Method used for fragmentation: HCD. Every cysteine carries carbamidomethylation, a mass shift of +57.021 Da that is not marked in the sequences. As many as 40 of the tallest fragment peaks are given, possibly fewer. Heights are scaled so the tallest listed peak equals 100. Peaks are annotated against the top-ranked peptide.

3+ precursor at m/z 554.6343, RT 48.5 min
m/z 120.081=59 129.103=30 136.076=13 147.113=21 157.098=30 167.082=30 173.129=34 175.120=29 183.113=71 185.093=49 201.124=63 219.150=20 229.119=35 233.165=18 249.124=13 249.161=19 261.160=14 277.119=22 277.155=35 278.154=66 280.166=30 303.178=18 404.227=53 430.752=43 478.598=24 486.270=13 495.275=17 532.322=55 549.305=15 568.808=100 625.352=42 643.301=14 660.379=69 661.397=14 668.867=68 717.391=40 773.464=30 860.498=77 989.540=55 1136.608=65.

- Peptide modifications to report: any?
  Yes, list deamidation on Q10.

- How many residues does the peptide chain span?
  A total of 14 residues.

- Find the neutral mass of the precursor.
  Applying (m/z − 1.00728) × 3 yields 1660.881 Da.

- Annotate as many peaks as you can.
  568.808 = y_9(2+), 860.498 = y_7, 660.379 = y_5, 668.867 = y_11(2+), 1136.608 = y_9, 201.124 = a_2, 120.081 = Imm-F, 989.540 = y_8, 430.752 = y_7(2+), 625.352 = y_10(2+), 717.391 = y_12(2+), 229.119 = b_2, 773.464 = y_6, 478.598 = y_12(3+), 495.275 = y_8(2+), 486.270 = y_8-18(2+)

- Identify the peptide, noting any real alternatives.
  LDPSIFESLQ[+0.9840]KERV
Conf.: 90%
Could also be: none close